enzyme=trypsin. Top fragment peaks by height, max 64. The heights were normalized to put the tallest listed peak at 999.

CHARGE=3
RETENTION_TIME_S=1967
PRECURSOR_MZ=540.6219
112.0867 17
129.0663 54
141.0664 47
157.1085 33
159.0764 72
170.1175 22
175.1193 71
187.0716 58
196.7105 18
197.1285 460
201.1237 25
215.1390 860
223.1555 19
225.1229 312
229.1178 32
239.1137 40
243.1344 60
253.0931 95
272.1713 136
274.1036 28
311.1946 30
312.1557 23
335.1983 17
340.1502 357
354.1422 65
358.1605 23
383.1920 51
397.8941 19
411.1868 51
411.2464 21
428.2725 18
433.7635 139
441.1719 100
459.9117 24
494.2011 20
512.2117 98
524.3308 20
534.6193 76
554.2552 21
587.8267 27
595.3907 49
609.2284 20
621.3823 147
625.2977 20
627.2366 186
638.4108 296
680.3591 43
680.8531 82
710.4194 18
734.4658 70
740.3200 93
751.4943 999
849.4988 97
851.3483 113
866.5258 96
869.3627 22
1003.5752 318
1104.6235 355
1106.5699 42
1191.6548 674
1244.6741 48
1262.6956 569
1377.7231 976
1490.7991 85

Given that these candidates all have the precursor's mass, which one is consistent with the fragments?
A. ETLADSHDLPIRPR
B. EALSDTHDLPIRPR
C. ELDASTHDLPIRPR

C

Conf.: 99%
Ions assigned: 112.0867 immonium R-NH3, 141.0664 int(AS-H2O), 157.1085 y1-H2O, 159.0764 int(AS), 175.1193 y1, 187.0716 int(DA), 201.1237 int(LD-CO), 215.1390 a2, 225.1229 b2-H2O, 229.1178 int(LD), 239.1137 int(TH), 243.1344 b2, 253.0931 int(HD), 272.1713 y2, 274.1036 int(DAS), 311.1946 y5-NH3++, 340.1502 b3-H2O, 354.1422 int(THD), 358.1605 b3, 411.1868 b4-H2O, 411.2464 y3-NH3, 428.2725 y3, 433.7635 y7++, 441.1719 int(STHD), 459.9117 y12+++, 524.3308 y4-NH3, 534.6193 precursor-H2O+++, 587.8267 y10-NH3++, 621.3823 y5-NH3, 638.4108 y5, 680.3591 y12-H2O++, 680.8531 y12-NH3++, 734.4658 y6-NH3, 751.4943 y6, 849.4988 y7-NH3, 851.3483 b8-H2O, 866.5258 y7, 869.3627 b8, 1003.5752 y8, 1104.6235 y9, 1191.6548 y10, 1244.6741 y11-H2O, 1262.6956 y11, 1377.7231 y12, 1490.7991 y13